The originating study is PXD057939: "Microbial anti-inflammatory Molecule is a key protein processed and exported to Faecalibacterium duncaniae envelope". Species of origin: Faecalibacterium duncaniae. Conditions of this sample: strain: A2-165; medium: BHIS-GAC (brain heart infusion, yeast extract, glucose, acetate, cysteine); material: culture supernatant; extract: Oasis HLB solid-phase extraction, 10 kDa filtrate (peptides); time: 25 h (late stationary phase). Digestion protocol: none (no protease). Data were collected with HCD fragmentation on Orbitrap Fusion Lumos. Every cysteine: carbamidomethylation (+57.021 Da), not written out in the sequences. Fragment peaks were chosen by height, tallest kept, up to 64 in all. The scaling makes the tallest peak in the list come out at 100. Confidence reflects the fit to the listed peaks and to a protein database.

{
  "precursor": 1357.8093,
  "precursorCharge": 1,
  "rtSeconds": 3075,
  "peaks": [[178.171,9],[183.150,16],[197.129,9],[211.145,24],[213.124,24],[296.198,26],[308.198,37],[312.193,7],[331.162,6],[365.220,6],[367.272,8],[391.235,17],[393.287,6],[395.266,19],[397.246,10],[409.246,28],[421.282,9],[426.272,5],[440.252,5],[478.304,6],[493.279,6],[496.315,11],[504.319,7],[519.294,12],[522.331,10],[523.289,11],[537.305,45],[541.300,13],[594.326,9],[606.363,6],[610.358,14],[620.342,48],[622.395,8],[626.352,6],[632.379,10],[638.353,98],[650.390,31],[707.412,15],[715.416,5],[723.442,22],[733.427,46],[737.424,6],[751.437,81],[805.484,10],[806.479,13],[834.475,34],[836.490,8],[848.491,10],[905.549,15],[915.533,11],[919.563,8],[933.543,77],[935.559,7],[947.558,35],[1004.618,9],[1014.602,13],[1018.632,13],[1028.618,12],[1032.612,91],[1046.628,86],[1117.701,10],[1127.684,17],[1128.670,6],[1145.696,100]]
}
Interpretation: IPPLTQTPVVVPP (prob. 99%)
Chemical formula: C65H108N14O17; Theoretical neutral mass: 1356.8017 Da; Error: +0.2 ppm; Intensity explained: 71%; Backbone bonds with an ion: 10 of 12; Species: Bos taurus; Neutral mass: 1356.802 Da; Stretches of unproven order: I1-P2
Identified fragments:
ion	m/z
a2	183.15
internal PV	197.13
b2	211.15
y2	213.12
internal PVV	296.20
b3	308.20
y3	312.19
internal TQT	331.16
a4	393.29
internal PVVV	395.27
internal TPVV	397.25
internal PPLT	409.25
b4	421.28
internal PLTQ	440.25
b5	522.33
internal PPLTQ	537.31
internal PLTQT	541.30
a6	622.40
b6-H2O	632.38
internal PPLTQT	638.35
b6	650.39
a7	723.44
b7-H2O	733.43
b7	751.44
y8	836.49
b8	848.49
a9	919.56
b9	947.56
a10	1018.63
b10-H2O	1028.62
y10-H2O	1032.61
b10	1046.63
a11	1117.70
b11-H2O	1127.68
b11-NH3	1128.67
b11	1145.70